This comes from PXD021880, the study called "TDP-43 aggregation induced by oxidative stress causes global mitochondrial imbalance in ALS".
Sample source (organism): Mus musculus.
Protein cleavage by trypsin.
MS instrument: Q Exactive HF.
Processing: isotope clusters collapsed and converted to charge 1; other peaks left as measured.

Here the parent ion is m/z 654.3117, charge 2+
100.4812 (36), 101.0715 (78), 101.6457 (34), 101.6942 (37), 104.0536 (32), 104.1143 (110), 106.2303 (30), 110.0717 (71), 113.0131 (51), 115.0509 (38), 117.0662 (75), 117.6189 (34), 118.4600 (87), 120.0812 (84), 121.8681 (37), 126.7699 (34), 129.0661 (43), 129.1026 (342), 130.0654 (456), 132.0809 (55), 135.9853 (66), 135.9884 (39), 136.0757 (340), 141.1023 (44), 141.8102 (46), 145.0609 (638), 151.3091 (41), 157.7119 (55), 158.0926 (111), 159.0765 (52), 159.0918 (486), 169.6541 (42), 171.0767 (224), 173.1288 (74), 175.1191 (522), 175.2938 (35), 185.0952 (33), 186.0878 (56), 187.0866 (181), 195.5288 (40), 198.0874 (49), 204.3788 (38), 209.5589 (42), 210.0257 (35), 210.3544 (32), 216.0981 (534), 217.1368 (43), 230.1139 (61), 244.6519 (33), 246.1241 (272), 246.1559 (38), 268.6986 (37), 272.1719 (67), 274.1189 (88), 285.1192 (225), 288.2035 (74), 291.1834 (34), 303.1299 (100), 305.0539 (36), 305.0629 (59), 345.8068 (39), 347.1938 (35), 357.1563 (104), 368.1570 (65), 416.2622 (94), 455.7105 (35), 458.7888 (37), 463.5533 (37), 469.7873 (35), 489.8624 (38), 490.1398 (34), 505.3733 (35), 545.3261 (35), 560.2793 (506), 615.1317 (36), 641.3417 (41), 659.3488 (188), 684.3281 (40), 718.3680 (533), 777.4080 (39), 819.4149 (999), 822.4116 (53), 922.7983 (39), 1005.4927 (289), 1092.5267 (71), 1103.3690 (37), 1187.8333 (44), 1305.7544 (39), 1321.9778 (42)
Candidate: SGASWTC[Propionamide]QQLR, moderate
Neutral mass: 1306.609 Da
Assigned peaks:
- y6, 819.4149
- b2, 145.0609
- b3, 216.0981
- y5, 718.3680
- y1, 175.1191
- W immonium, 159.0918
- y7, 1005.4927
- internal SW-CO, 246.1241
- b4-H2O, 285.1192
- y1-NH3, 158.0926
- b4, 303.1299
- y3, 416.2622
- internal SW, 274.1189
- Q immonium, 101.0715
- a2, 117.0662
- y2, 288.2035
- y8, 1092.5267
- internal AS, 159.0765
- b3-H2O, 198.0874
- internal GA, 129.0661